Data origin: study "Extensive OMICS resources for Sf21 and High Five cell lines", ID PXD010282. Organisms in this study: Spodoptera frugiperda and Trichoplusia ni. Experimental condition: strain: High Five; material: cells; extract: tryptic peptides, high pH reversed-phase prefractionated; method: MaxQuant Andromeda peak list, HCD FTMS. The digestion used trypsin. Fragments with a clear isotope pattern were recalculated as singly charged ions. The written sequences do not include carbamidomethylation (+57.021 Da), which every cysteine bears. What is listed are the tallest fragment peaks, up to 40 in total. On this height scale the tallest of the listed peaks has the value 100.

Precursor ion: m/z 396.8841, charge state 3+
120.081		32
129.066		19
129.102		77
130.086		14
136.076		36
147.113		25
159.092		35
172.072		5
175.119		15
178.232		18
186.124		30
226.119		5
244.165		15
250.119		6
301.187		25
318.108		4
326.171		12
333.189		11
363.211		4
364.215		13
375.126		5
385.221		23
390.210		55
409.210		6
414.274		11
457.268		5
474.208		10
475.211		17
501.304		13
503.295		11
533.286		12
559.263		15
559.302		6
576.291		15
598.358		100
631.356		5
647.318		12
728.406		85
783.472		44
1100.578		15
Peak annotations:
- y1 +K, 147.113
- y2 +P, 244.165
- y3 +G, 301.187
- y4 +I, 414.274
- y5 +S, 501.304
- y6 +P, 598.358
- y8 +GK, 783.472
- y11²⁺ +GNY, 559.302
- b2 +AG, 129.066
- y1-H2O, 129.102
- y1-NH3, 130.086
- y11-NH3, 1100.578
- imm(Y), 136.076
Proposed peptides:
  AGNYGKPSIGPK (confidence 99%)
PTMs: none; Precursor error: +0.5 ppm; Explained intensity: 46%; Bond coverage: 9 of 11; Precursor neutral mass: 1187.630 Da